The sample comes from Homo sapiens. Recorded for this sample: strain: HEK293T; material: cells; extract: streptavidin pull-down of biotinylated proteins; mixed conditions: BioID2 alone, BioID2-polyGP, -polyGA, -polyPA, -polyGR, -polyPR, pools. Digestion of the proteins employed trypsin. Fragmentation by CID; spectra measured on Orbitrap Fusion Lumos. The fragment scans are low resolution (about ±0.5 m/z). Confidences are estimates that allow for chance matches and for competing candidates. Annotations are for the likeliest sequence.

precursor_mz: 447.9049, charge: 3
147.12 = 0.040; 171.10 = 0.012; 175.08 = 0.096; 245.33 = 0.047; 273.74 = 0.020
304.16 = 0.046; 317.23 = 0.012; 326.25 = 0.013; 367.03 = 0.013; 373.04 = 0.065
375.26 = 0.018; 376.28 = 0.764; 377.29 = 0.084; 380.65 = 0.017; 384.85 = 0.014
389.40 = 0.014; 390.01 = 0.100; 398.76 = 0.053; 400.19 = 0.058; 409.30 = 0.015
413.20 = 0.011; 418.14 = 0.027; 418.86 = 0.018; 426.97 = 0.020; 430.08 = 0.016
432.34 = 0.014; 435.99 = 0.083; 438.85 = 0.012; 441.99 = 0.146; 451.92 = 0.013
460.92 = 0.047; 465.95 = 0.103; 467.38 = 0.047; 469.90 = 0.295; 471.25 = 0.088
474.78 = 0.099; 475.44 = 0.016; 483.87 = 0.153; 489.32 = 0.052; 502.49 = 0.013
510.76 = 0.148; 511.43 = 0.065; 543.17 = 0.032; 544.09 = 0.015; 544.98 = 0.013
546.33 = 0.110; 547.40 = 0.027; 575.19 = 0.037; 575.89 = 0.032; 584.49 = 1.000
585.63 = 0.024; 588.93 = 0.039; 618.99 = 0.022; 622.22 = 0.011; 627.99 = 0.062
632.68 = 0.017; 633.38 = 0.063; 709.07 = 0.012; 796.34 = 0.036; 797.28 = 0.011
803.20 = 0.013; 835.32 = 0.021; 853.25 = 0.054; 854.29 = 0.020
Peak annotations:
y8++ 584.49
y1 376.28
b9++ 483.87
y7++ 510.76
precursor-H2O+++ 441.99
y3 546.33
b9-H2O++ 474.78
b2 175.08
y2-H2O 471.25
y1 iso1 377.29
y4 633.38
y9++ 627.99
b8 853.25
y2 489.32
y2++ 245.33
y6++ 467.38
b3-H2O 304.16
a2 147.12
b7 796.34
y3 iso1 547.40
b8-H2O 835.32
b8 iso1 854.29
b7 iso1 797.28
Best candidate: SSFSHYSGLK(tmt)
Posterior probability: 99%
Competing matches: nothing close
Modifications: a TMT 6/10/11-plex tag on K10
Share of listed intensity explained: 69%
Protein: SERPINE1 mRNA-binding protein 1 (SERBP1, Q8NC51)
Protein positions: 202-211
Observed mass: 1340.693 Da
Order taken from the database: H5-Y6